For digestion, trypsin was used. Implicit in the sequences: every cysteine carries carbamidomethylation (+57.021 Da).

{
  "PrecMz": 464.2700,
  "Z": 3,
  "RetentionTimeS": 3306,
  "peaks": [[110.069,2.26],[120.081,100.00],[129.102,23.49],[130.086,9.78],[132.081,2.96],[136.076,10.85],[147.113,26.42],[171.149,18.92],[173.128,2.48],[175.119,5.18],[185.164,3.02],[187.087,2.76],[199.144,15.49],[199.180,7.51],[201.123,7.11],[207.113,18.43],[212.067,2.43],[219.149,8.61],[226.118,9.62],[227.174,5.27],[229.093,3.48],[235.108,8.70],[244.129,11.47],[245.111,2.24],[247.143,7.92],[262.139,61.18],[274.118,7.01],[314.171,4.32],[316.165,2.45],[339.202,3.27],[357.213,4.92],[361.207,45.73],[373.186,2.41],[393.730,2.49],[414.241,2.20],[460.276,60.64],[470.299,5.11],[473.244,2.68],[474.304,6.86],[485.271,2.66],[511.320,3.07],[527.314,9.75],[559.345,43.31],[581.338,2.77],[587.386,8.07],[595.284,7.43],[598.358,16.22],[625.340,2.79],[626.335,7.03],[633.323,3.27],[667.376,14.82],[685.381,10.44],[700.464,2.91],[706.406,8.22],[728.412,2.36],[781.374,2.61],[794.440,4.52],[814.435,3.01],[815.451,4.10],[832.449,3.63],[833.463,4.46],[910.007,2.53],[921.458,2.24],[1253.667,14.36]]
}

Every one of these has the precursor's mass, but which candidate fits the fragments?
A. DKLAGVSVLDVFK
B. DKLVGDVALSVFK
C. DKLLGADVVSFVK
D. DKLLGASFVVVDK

Choice D, DKLLGASFVVVDK.

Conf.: 99%
Interpreted peaks:
F immonium: 120.081
y1-H2O: 129.102
y1-NH3: 130.086
y1: 147.113
int VV-CO: 171.149
int VV: 199.144
int LL-CO: 199.180
int SF-CO: 207.113
int FV-CO: 219.149
b2-H2O: 226.118
int LL: 227.174
int SF: 235.108
b2: 244.129
y2-NH3: 245.111
int FV: 247.143
y2: 262.139
int VVD: 314.171
b3-H2O: 339.202
b3: 357.213
y3: 361.207
y4: 460.276
b4: 470.299
b5: 527.314
y5: 559.345
b6-NH3: 581.338
b6: 598.358
b7-H2O: 667.376
b7: 685.381
y6: 706.406
b8-H2O: 814.435
b8: 832.449